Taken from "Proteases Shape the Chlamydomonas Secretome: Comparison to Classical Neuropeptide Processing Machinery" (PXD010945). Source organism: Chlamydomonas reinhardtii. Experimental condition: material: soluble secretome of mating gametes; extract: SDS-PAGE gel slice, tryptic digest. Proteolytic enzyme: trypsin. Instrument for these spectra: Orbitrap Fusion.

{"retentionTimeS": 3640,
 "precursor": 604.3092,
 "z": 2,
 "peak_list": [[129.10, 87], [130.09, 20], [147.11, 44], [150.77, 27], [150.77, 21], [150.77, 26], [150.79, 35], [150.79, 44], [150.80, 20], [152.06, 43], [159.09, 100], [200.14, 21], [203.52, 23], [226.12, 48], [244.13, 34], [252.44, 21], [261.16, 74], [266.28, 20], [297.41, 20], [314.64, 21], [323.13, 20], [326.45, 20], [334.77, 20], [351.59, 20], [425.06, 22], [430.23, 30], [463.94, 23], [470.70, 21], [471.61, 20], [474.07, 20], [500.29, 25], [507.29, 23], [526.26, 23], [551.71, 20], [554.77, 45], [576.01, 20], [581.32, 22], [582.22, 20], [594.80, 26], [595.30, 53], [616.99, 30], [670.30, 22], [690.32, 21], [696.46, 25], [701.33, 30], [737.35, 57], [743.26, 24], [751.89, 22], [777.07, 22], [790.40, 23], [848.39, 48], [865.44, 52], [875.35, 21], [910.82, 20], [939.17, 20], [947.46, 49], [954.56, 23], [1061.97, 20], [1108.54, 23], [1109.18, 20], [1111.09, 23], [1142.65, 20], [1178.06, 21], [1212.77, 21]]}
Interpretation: VGWKDDFVNK [99%]
Mods: none
Molecular formula: C56H82N14O16
Precursor error: +0.4 ppm
Share of listed intensity explained: 40%
Cleavages seen: 8 of 9
Assigned peaks:
- y1, 147.11
- y2, 261.16
- y4, 507.29
- y6, 737.35
- y7, 865.44
- y8^2, 526.26
- y9, 1108.54
- y9^2, 554.77
- b6, 701.33
- b7, 848.39
- b8, 947.46
- y1-NH3, 130.09
- y2-NH3, 244.13
- a2, 129.10
- precursor-H2O^2, 595.30
- imm(W), 159.09